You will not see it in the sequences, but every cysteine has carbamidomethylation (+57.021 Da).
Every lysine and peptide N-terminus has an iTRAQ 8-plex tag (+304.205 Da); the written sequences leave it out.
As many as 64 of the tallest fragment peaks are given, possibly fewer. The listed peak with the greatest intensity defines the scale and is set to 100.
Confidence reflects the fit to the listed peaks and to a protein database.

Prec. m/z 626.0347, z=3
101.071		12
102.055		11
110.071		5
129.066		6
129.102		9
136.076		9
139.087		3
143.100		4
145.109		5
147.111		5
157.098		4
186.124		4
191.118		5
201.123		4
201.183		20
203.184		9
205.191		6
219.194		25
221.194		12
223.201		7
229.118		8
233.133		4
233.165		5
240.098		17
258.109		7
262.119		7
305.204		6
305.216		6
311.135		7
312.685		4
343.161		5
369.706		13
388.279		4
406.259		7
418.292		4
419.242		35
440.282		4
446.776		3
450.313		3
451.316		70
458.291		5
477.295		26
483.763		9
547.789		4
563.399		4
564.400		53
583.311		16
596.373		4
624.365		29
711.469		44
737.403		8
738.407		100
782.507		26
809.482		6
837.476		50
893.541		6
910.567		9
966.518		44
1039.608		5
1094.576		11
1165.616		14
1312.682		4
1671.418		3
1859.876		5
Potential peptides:
#1 TAFNVEQAFLK (0.99)
Mods: only the fixed ones | Formula: C73[13C]14H138N20[15N]2O23 | Calculated mass: 1875.0716 Da | Share of listed intensity explained: 67% | Precursor neutral mass: 1875.082 Da | Order not fixed by the main ion series: none
Matched peaks:
738.407 → b4
451.316 → y1
564.400 → y2
837.476 → b5
966.518 → b6
711.469 → y3
624.365 → b3
782.507 → y4
477.295 → b2
240.098 → internal EQ-18
1165.616 → b8
101.071 → Q immonium
102.055 → E immonium
1094.576 → b7
910.567 → y5
229.118 → internal VE
406.259 → b1
262.119 → internal FN
258.109 → internal EQ
305.216 → intact tag
893.541 → y5-17
809.482 → a5
1039.608 → y6
343.161 → internal NVE
201.123 → internal VE-28
1312.682 → b9
596.373 → a3

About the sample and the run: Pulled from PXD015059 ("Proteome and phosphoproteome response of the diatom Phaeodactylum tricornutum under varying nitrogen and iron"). The origin of the sample is Phaeodactylum tricornutum. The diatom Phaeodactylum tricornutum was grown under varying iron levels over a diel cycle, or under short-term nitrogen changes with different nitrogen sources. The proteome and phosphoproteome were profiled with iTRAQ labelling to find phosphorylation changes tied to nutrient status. Sample details: material: cells; fraction: fraction 1. Measured on LTQ Orbitrap Velos.